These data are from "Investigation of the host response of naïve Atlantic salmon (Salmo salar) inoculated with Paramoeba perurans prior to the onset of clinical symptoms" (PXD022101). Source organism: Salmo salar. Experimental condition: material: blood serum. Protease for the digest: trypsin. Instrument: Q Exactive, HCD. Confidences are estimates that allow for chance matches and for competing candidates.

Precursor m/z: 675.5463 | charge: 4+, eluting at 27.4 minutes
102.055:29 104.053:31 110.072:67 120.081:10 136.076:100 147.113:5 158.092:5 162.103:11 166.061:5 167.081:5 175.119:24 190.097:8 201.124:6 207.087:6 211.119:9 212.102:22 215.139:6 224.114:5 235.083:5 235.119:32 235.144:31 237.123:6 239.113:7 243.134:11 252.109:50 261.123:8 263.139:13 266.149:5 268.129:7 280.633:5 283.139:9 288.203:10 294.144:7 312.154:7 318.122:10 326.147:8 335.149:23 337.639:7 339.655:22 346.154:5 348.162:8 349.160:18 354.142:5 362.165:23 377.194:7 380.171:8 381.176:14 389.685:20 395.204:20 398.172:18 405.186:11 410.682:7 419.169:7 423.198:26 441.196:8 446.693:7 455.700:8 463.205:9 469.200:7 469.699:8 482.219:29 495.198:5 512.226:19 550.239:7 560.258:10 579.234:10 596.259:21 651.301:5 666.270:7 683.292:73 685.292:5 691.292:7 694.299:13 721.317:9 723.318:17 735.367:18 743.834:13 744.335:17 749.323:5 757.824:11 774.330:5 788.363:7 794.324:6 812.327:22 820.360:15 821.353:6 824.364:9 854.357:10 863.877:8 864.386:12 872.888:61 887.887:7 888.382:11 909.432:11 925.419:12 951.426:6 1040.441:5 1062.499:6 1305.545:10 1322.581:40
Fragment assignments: 136.076: Y immonium; 683.292: y(5); 110.072: H immonium; 872.888: y(15)(2+); 252.109: int HN; 1322.581: y(11); 235.119: int PH; 104.053: M immonium; 102.055: E immonium; 482.219: y(3); 423.198: int PSTH; 175.119: y(1); 362.165: b(6)(2+); 335.149: y(2); 212.102: int NP; 812.327: y(6); 596.259: y(4); 512.226: b(4); 349.160: int PHN; 723.318: b(6); 925.419: y(7); 864.386: y(15)-17(2+); 243.134: int LE; 888.382: b(16)(2+) M+1; 854.357: b(7); 120.081: F immonium; 560.258: int PHNPN; 318.122: y(2)-17; 1305.545: y(11)-17; 579.234: y(4)-17; 463.205: y(7)(2+); 824.364: y(14)(2+); 283.139: int PNA; 211.119: int TH-28; 721.317: y(12)-18(2+); 326.147: int NPN; 469.699: b(8)-17(2+); 261.123: b(2); 863.877: y(15)-18(2+); 380.171: b(3)-18; 239.113: int TH; 691.292: int PHNPNM; 419.169: b(7)-17(2+); 887.887: b(16)(2+); 469.200: b(8)-18(2+); 666.270: y(5)-17; 794.324: y(6)-18; 215.139: int LE-28; 821.353: b(15)-18(2+); 495.198: b(4)-17; 224.114: int HN-28; 1040.441: y(8); 158.092: y(1)-17
Likeliest peptide: YPHNPNMTPSTHPNADLESNFC[Carbamidomethyl]R, 99%
Elemental formula: C114H167N35O38S2
Error: -3.4 ppm
Share of listed intensity explained: 69%
Cleavages seen: 15 of 22
From protein: Plasminogen (plg, A0A1S3S8H0)
Location: 130-152